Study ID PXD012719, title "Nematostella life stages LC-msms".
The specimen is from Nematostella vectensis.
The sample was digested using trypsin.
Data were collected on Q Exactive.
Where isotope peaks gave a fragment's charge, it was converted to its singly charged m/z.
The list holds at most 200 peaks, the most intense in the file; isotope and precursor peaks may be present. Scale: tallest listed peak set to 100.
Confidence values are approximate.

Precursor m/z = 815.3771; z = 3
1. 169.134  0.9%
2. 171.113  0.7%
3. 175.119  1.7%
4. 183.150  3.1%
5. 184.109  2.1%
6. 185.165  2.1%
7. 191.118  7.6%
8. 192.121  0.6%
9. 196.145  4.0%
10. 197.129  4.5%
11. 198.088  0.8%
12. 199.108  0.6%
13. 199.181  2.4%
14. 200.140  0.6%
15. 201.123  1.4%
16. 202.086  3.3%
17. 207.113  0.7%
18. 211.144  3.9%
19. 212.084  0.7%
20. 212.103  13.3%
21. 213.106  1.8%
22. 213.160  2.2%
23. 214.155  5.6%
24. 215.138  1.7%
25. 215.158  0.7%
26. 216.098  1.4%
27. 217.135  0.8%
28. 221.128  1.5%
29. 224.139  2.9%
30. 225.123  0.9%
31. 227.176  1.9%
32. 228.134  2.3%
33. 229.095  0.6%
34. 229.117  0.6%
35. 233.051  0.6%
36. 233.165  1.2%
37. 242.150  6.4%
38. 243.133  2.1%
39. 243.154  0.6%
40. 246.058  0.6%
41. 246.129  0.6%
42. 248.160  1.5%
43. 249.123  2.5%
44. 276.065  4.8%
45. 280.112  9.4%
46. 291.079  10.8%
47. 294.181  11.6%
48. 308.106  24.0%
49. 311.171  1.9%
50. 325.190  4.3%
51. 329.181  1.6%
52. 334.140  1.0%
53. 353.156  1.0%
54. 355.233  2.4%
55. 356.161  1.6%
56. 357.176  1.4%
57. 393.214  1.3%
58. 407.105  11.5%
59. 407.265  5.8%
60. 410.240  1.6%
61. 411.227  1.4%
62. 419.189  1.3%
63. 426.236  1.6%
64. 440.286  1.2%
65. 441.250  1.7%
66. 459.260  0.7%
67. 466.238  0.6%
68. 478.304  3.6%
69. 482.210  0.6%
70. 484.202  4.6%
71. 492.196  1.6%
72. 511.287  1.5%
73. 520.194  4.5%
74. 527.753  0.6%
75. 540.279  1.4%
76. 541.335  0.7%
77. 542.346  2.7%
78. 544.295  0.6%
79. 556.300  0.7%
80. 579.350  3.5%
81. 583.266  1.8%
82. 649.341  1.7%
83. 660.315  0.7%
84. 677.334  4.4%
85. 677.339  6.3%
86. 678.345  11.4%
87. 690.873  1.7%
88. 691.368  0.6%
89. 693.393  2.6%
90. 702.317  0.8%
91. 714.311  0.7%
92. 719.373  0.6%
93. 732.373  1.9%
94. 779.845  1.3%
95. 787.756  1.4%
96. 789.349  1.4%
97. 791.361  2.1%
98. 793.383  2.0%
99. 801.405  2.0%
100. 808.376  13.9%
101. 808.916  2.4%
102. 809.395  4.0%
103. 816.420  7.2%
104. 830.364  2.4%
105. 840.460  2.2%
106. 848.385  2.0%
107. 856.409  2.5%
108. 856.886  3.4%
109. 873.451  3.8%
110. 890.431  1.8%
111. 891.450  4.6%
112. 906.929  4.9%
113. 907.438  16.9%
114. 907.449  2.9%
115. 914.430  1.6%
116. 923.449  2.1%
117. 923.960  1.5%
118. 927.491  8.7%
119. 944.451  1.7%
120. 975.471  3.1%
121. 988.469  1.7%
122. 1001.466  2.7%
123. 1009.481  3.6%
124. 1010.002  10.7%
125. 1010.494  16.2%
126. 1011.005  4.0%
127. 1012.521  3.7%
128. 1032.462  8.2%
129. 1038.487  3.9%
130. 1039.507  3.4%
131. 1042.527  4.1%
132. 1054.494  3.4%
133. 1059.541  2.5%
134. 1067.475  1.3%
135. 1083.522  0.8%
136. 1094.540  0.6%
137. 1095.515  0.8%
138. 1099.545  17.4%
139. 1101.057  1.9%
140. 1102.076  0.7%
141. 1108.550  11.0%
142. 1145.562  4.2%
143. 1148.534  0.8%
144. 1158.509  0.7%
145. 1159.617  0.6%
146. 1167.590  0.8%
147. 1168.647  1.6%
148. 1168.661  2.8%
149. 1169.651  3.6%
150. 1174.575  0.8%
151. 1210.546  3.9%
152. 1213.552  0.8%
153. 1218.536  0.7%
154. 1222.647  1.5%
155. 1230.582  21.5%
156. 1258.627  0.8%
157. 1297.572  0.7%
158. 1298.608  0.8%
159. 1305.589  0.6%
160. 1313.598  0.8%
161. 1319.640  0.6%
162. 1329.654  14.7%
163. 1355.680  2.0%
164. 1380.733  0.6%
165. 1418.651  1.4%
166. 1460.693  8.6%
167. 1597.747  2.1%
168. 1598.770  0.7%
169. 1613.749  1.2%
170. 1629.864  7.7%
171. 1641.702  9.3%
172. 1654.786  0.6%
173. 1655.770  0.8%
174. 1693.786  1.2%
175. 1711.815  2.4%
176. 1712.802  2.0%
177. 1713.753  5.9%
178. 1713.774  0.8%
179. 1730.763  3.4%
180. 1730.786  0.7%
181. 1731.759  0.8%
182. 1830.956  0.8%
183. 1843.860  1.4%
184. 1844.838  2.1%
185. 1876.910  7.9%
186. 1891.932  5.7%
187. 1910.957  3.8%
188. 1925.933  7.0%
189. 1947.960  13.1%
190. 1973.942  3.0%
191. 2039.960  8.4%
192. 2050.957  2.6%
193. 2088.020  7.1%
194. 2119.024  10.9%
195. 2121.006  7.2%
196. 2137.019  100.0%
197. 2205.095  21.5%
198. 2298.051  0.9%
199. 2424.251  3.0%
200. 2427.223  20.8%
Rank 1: FC(+57.02)PNLTGGHMVMGDSFNTALFK
Reliability: firm
Competing matches: none found
Modifications: carbamidomethylation on C2 | Calculated monoisotopic mass: 2443.1123 Da | Precursor error: -1.2 ppm | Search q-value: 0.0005 | Organism: Nematostella vectensis
Assignments:
  2137.019 y20
  308.106 b2
  1230.582 y11
  1099.545 y10
  1329.654 y12
  212.103 int PN
  294.181 y2
  2119.024 y20-H2O
  280.112 a2
  927.491 y8
  1460.693 y13
  2039.960 y19
  1925.933 y18
  407.265 y3
  906.929 y17++
  484.202 b9-NH3++
  197.129 int LT-H2O
  325.190 int PNL
  1042.527 y9
  478.304 y4
  579.350 y5
  693.393 y6
  856.409 y16++
  1711.815 y16
  228.134 int NL
  840.460 y7
  1597.747 y14
  184.109 int PN-CO
  311.171 int NLT-H2O
  213.106 int PN iso1
  215.138 int LT
  329.181 int NLT
  426.236 int PNLT
  540.279 int PNLTGG
  216.098 int NT
  1067.475 b20-NH3++
  1693.786 y16-H2O
  353.156 int TGGH
  1213.552 y11-NH3
  198.088 int NT-H2O
  200.140 int NL-CO
  1654.786 y15